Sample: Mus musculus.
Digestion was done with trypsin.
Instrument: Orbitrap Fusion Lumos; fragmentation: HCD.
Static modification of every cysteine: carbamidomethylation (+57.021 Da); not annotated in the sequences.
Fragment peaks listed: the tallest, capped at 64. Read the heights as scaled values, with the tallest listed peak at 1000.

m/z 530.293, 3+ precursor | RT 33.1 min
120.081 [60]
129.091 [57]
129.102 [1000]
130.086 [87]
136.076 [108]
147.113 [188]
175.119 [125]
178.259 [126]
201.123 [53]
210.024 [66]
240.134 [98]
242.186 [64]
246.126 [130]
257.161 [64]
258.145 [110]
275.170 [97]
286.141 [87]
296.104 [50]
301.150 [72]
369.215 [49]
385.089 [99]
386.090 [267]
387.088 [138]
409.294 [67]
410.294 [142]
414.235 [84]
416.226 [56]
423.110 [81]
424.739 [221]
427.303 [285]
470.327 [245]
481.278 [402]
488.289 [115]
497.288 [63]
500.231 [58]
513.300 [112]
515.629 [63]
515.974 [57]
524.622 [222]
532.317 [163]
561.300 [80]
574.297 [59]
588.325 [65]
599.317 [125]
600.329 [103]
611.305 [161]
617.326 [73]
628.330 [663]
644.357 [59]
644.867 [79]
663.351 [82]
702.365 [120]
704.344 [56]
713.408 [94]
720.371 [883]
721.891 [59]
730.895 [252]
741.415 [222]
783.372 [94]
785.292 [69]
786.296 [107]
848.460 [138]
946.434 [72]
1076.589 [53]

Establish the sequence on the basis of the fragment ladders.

The uncharged mass of the precursor at m/z 530.293 (3+) is 1587.857 Da.

Starting from water plus a proton (19.018), the y series reads from the C-terminus:
y1 147.113: +128.095 = K
y2 275.170: +128.057 = Q
y ion 532.317: +257.147 = a gap that fits E + K, or R + T (order open)
y ion 663.351: +131.034 = M
y ion 720.371: +57.020 = G
y ion 848.460: +128.089 = K
y ion 1076.589: +228.129 = a gap that fits D + L/I, or E + V (order open)
Delta (MH+ - last y): 512.28 = residues not identified by this step

b series, reading in from the N-terminus, initial value a proton (1.007):
b ion 301.150: +300.143 = residues not identified by this step
b ion 414.235: +113.085 = L/I
b ion 513.300: +99.065 = V
b ion 628.330: +115.030 = D
b ion 741.415: +113.085 = L/I

From these steps alone: [gap 300.143]LVDLKGM[gap 257.147]QK. L stands for leucine or isoleucine, which have the same mass.

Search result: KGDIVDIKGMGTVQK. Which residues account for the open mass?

300.143 Da is KGD, whose residues add up to 300.143.
257.147 Da is GTV, whose residues add up to 257.138.
Peptide mass: 1587.865 Da (calculated).

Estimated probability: 99%
Marked peaks:
- 129.102: y1-H2O
- 130.086: y1-NH3
- 147.113: y1
- 201.123: internal-TV
- 242.186: internal-IK
- 257.161: y2-H2O
- 258.145: y2-NH3
- 275.170: y2
- 286.141: internal-GDI
- 301.150: b3
- 414.235: b4
- 416.226: y8-NH3^2
- 424.739: y8^2
- 481.278: y9^2
- 513.300: b5
- 524.622: precursor-NH3^3
- 532.317: y5
- 588.325: y11^2
- 599.317: b12-H2O^2
- 611.305: b6-NH3
- 628.330: b6
- 644.867: y12^2
- 663.351: y6
- 702.365: y7-H2O
- 720.371: y7
- 721.891: b14^2
- 730.895: y14^2
- 741.415: b7
- 848.460: y8
- 1076.589: y10